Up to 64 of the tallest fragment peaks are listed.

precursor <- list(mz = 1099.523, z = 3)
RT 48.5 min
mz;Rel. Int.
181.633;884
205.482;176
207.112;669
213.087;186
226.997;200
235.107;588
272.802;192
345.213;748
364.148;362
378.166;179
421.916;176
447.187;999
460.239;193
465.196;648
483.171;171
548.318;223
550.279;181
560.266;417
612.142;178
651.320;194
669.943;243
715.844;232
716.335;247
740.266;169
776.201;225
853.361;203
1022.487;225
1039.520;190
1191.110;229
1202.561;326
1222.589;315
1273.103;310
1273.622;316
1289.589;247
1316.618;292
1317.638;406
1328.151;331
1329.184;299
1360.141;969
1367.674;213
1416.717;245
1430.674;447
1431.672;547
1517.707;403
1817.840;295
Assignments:
345.213	y3
460.239	y4
1430.674	y13
715.844	y13^2
1517.707	y14
1817.840	y16
1022.487	y18^2
1222.589	y23^2
1273.103	y24^2
1316.618	y25^2
1360.141	y26^2
235.107	b2
364.148	b3
465.196	b4
447.187	b4-H2O
560.266	b5-H2O
207.112	a2
213.087	internal-DP
378.166	internal-FET
1431.672	y13 M+1
Proposed sequence: SFETISSTGSNAAIIHYSPPVENSSM(+15.99)IDPTK
Confidence: very likely
Modifications: oxidation on M26
Chemical formula: C142H222N36O52S
Theoretical neutral mass: 3295.5555 Da
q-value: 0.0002
Source protein: Putative Xaa-Pro aminopeptidase FRA1 (FRA1, Q07825)
Species: Saccharomyces cerevisiae
Observed mass: 3295.547 Da
Peptide ends: one end was not made by the enzyme
Residues whose order the peaks leave open: S1-F2, G9-A13, H16-Y17, P19-I27, P29-K31

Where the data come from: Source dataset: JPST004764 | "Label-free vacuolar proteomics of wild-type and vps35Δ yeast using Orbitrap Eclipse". The sample was prepared from Saccharomyces cerevisiae. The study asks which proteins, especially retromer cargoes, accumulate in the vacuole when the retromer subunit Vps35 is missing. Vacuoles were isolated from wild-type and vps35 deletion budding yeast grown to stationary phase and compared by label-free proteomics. The sample: strain: BY4741; material: isolated vacuoles; genotype: wild type; time: stationary phase. Protease: trypsin. The fragmentation method was HCD, and the measurements were made on Orbitrap Eclipse.